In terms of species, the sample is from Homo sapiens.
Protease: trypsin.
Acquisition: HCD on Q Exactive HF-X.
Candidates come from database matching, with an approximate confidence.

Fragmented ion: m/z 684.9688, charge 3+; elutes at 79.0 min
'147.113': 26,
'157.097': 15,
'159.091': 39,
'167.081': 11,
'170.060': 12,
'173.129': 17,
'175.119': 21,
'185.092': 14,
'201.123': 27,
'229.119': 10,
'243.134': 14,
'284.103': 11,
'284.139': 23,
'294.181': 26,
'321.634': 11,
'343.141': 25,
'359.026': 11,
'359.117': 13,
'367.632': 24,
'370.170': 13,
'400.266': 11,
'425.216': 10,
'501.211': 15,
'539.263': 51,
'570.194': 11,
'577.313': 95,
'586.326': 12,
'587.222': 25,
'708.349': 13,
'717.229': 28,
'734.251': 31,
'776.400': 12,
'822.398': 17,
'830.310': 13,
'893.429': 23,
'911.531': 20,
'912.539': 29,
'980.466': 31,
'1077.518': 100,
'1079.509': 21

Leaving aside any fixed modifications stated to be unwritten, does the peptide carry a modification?
Yes. Mods: oxidation on M6.

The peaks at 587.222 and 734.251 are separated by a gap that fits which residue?
The match is methionine (M) with oxidation: gap 147.029, residue mass 147.035.

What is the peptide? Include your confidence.
WNGDNM[Oxidation]LEPSANMPWFK, 0.99

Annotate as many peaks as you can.
147.113 (y1+); 157.097 (internal PS-CO); 159.091 (imm. W); 167.081 (internal PS-H2O); 185.092 (internal PS); 243.134 (internal LE); 284.103 (b2-NH3+); 284.139 (internal PW); 294.181 (y2+); 343.141 (internal NMP); 370.170 (internal PSAN); 501.211 (internal PSANM); 539.263 (y9++); 570.194 (b5-NH3+); 577.313 (y4+); 587.222 (b5+); 708.349 (y5+); 717.229 (b6-NH3+); 734.251 (b6+); 822.398 (y6+); 830.310 (b7-NH3+); 893.429 (y7+); 980.466 (y8+); 1077.518 (y9+)

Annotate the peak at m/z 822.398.
m/z 822.398 is labelled y6+, which refers to the last 6 residues (NMPWFK), charge 1+.